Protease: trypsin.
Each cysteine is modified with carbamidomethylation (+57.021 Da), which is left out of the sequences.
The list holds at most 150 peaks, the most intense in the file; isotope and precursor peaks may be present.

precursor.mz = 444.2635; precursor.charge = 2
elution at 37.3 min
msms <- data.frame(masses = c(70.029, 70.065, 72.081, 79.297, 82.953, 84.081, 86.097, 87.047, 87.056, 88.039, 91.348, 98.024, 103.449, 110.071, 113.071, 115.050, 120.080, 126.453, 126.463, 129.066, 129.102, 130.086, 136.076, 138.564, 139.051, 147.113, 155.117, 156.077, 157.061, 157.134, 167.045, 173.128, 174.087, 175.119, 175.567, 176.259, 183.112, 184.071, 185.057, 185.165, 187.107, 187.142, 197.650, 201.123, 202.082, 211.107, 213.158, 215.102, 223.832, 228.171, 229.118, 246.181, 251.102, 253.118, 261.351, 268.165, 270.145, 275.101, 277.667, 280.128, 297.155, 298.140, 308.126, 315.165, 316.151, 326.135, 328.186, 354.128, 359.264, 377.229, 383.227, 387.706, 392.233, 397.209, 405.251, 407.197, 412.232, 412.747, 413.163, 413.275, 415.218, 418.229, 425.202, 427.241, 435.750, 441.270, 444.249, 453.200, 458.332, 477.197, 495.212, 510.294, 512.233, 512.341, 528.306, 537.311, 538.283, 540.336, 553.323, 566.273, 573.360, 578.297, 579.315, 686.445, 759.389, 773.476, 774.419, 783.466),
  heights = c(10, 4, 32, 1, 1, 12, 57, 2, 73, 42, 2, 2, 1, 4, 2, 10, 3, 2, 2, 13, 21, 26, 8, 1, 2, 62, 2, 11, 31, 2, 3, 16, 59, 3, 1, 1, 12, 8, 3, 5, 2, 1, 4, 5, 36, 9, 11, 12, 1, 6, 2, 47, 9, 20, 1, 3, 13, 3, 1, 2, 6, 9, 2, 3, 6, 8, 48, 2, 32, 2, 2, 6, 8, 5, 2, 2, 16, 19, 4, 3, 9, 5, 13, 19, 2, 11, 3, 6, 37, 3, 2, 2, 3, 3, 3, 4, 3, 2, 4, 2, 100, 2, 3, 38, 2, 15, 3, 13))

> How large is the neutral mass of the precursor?
In daltons, 886.512, from (m/z − 1.00728) × 2.

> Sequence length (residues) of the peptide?
A total of 8 residues.

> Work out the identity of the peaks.
573.360 is y5, 87.056 is a1, 147.113 is y1, 174.087 is a2, 86.097 is immonium L/I, 328.186 is internal LDV, 246.181 is y2, 88.039 is immonium D, 686.445 is y6, 458.332 is y4, 202.082 is b2, 359.264 is y3, 72.081 is immonium V, 130.086 is y1-NH3, 129.102 is y1-H2O, 173.128 is internal SL-CO, 773.476 is y7, 84.081 is immonium K-NH3, 183.112 is internal SL-H2O, 215.102 is internal DV, 441.270 is internal LDVL, 213.158 is internal VL, 415.218 is internal SLDV, 298.140 is b3-NH3, 184.071 is b2-H2O, 316.151 is internal SLD, 297.155 is b3-H2O, 228.171 is y2-H2O, 185.165 is internal VL-CO, 201.123 is internal SL, 413.163 is b4-NH3, 185.057 is b2-NH3, 315.165 is b3, 512.233 is b5-NH3, 187.107 is internal DV-CO, 229.118 is internal LD, 435.750 is parent-NH3++

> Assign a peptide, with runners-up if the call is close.
  NSLDVLVK (0.99)

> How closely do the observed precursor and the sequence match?
The calculated m/z comes out at 444.2635, for an error of +0.1 ppm.

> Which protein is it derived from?
Uncharacterized protein (SMACR_07145, A0A8S8ZIV7), residues 49 to 56.

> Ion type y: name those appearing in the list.
y1, y2, y3, y4, y5, y6 and y7.